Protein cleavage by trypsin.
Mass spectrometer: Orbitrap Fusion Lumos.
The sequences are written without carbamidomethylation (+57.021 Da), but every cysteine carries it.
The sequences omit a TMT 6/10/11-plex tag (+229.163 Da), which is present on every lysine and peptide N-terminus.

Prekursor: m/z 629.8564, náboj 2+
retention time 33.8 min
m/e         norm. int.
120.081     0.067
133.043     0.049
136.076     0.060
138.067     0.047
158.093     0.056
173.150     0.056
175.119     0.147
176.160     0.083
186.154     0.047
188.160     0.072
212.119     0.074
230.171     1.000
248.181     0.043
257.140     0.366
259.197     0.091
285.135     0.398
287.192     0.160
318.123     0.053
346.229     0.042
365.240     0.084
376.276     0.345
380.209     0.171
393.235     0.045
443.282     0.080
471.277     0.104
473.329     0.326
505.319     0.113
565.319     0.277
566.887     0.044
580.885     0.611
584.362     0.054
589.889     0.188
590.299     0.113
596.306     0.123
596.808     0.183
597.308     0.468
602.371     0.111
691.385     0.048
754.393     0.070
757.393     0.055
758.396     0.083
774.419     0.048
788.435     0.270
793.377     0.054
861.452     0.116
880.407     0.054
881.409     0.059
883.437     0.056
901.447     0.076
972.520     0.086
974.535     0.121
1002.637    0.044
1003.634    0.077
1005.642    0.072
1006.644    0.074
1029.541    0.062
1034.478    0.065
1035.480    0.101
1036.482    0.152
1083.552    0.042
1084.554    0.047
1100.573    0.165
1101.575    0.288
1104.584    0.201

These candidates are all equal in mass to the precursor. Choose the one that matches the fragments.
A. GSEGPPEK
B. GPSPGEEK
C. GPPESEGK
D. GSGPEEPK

B - GPSPGEEK. b and y ion matches: 7 for A, 9 for B, 4 for C and 6 for D.

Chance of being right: 0.99
Interpreted peaks: 230.171 [cleaved tag]; 259.197 [a(1)]; 287.192 [b(1)]; 376.276 [y(1)]; 443.282 [a(3)]; 471.277 [b(3)]; 505.319 [y(2)]; 691.385 [y(4)]; 754.393 [b(6)]; 788.435 [y(5)]; 883.437 [b(7)]; 972.520 [y(7)]